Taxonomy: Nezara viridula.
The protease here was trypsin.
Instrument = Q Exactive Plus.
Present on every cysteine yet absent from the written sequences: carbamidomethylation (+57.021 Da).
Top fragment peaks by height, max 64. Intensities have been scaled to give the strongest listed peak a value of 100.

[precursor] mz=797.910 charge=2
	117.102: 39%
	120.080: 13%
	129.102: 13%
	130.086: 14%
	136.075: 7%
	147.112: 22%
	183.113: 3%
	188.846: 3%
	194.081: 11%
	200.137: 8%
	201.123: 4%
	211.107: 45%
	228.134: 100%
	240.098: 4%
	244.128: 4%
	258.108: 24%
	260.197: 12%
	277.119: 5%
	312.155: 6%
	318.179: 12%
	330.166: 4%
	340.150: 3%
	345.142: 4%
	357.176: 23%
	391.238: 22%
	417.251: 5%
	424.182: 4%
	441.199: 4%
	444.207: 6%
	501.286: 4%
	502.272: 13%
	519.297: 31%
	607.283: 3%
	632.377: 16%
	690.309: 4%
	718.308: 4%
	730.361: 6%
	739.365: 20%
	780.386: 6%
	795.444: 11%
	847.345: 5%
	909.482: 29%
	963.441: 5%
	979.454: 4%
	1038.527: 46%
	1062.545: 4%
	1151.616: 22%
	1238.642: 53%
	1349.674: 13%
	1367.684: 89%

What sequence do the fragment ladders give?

With m/z 797.910 and charge 2+, the precursor has a neutral mass of 1593.805 Da.

y series read C-terminus first; origin at water plus a proton (19.018):
y1 147.112: +128.094 = K
y2 260.197: +113.085 = L/I
y3 391.238: +131.041 = M
y4 519.297: +128.059 = Q
y5 632.377: +113.080 = L/I
y6 795.444: +163.067 = Y
y7 909.482: +114.038 = N
y8 1038.527: +129.045 = E
y9 1151.616: +113.089 = L/I
y10 1238.642: +87.026 = S
y11 1367.684: +129.042 = E
Delta (MH+ - last y): 227.13 = a mass that would fit A + R, or L/I + N, or Q + V

Reading the b ions from the N-terminus, with a proton (1.007) as the start:
b2 228.134: +227.127 = a mass that would fit A + R, or L/I + N, or Q + V
b3 357.176: +129.042 = E
b4 444.207: +87.031 = S
b 963.441: +519.234 = a gap, left open

These singly charged ions give only part of the sequence: (227.127 Da)ESLENYLQMLK. Leu and Ile weigh the same, so both are written L.

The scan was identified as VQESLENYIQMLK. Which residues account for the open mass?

VQ weighs 227.127, for the gap of 227.127.
The whole peptide comes to 1593.807 Da, against 1593.805 measured.

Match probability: 0.99
Peak labels: 147.112 y1+ +K; 260.197 y2+ +L; 391.238 y3+ +M; 519.297 y4+ +Q; 632.377 y5+ +I; 795.444 y6+ +Y; 909.482 y7+ +N; 1038.527 y8+ +E; 1151.616 y9+ +L; 1238.642 y10+ +S; 1367.684 y11+ +E; 228.134 b2+ +VQ; 357.176 b3+ +E; 444.207 b4+ +S; 963.441 b8+; 129.102 y1-H2O+; 130.086 y1-NH3+; 501.286 y4-H2O+; 502.272 y4-NH3+; 1349.674 y11-H2O+; 739.365 y12-H2O++; 211.107 b2-NH3+; 340.150 b3-NH3+; 200.137 a2+; 183.113 internal-SL-H2O; 201.123 internal-SL; 240.098 internal-QE-H2O; 258.108 internal-QE; 312.155 internal-ESL-H2O; 330.166 internal-ESL; 345.142 internal-QES; 136.075 immonium Y